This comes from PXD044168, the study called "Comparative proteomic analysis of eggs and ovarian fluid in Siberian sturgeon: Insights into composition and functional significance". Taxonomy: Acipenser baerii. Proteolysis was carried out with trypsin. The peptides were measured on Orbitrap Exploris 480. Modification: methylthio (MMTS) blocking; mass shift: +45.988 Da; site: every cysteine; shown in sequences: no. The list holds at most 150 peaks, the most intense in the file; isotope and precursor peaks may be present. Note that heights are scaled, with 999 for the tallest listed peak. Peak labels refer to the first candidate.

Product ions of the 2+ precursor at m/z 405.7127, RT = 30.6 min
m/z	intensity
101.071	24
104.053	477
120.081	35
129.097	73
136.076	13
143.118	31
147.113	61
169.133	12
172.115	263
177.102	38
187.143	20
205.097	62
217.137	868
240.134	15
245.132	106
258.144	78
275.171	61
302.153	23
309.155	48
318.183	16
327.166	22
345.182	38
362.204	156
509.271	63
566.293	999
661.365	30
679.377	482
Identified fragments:
ion	m/z
y1 +K	147.113
y2 +Q	275.171
y3 +S	362.204
y4 +F	509.271
y5 +G	566.293
y6 +L	679.377
b2 +ML	245.132
b3 +G	302.153
y2-NH3	258.144
y6-H2O	661.365
a2	217.137
internal-GF-CO	177.102
internal-GF	205.097
internal-LGF	318.183
imm(Q)	101.071
imm(M)	104.053
imm(F)	120.081
Rank 1: MLGFSQK - firm, 99%
Mods: none
Chemical formula: C36H59N9O10S
Calculated mass: 809.4106 Da
Share of listed intensity explained: 87%
Cleavages seen: 6 of 6
Termini: one end was not made by the enzyme